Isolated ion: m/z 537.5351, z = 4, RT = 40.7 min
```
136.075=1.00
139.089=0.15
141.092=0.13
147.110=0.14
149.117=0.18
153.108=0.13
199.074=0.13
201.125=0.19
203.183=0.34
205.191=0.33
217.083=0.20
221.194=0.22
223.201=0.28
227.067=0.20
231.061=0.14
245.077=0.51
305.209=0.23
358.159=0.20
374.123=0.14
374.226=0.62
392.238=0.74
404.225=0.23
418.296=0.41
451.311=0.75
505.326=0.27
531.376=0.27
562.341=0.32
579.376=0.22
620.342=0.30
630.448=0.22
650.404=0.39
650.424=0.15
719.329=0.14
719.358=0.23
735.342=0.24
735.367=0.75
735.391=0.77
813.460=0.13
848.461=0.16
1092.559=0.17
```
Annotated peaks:
136.075: immonium Y
305.209: whole tag
358.159: DLE internal
392.238: b1
451.311: y1
505.326: b2
562.341: y2-NH3
579.376: y2
620.342: b3
650.404: y3
735.391: b4
813.460: y4
848.461: b5
Proposed peptide: (itraq8)-SIDDLEDELYAQK(itraq8)
Reliability: 0.99
Calculated monoisotopic mass: 2146.1255 Da; Backbone bonds with an ion: 9 of 12; Protein's organism: Felis catus; Observed mass: 2146.111 Da; Order taken from the database: E6-L9

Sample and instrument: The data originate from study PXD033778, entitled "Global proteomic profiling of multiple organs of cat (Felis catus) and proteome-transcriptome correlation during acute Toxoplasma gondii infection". The biological material was derived from Felis catus. Sample details: time: 7 days post-infection. The sample was digested using trypsin. Spectra from TripleTOF 5600.